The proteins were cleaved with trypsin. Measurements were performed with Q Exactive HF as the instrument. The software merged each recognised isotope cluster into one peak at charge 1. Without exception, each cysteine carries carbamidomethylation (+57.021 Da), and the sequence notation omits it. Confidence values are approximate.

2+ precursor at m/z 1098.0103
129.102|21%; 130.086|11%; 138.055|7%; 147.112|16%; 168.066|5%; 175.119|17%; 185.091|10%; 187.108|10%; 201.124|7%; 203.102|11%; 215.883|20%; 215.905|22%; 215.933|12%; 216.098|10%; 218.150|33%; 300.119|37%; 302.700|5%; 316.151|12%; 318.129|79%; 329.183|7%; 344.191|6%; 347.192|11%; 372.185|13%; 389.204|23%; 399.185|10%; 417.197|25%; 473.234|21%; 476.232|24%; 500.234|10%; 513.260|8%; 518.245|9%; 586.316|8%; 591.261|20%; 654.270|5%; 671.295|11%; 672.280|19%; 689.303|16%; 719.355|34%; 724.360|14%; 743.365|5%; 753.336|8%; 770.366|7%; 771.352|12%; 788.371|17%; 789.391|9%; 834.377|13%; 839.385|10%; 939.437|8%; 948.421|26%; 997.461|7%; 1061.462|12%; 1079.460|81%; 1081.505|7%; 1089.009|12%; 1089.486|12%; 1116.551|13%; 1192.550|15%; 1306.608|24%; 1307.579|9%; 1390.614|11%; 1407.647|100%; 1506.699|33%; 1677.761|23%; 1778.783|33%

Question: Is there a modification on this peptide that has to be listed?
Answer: No, none to report.

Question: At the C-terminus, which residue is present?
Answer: Lysine, i.e. K.

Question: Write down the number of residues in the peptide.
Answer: The peptide is 20 residues long.

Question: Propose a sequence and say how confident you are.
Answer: TTDVTGNVTNIMNDKDEEAK, 99%

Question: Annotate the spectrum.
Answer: y1-18 = 129.102 | y1-17 = 130.086 | y1 = 147.112 | b2-18 = 185.091 | y2-17 = 201.124 | b2 = 203.102 | internal-TN = 216.098 | y2 = 218.150 | b3-18 = 300.119 | internal-TDV = 316.151 | b3 = 318.129 | y3-18 = 329.183 | y3 = 347.192 | internal-VTGN = 372.185 | a4 = 389.204 | b4-18 = 399.185 | b4 = 417.197 | y4 = 476.232 | b5-18 = 500.234 | b5 = 518.245 | y5 = 591.261 | b7-18 = 671.295 | b7-17 = 672.280 | b7 = 689.303 | y6 = 719.355 | b8-18 = 770.366 | b8-17 = 771.352 | b8 = 788.371 | y7 = 834.377 | y15(2+) = 839.385 | y17(2+) = 939.437 | y8 = 948.421 | y9-18 = 1061.462 | y9 = 1079.460 | parent-18(2+) = 1089.009 | parent-17(2+) = 1089.486 | b11 = 1116.551 | y10 = 1192.550 | y11 = 1306.608 | y12-17 = 1390.614 | y12 = 1407.647 | y13 = 1506.699 | y15 = 1677.761

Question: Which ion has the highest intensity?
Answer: m/z 1407.647: y12, the last 12 residues (TNIMNDKDEEAK), charge 1+.

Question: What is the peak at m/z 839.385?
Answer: At m/z 839.385: y15(2+), corresponding to the last 15 residues (GNVTNIMNDKDEEAK), charge 2+.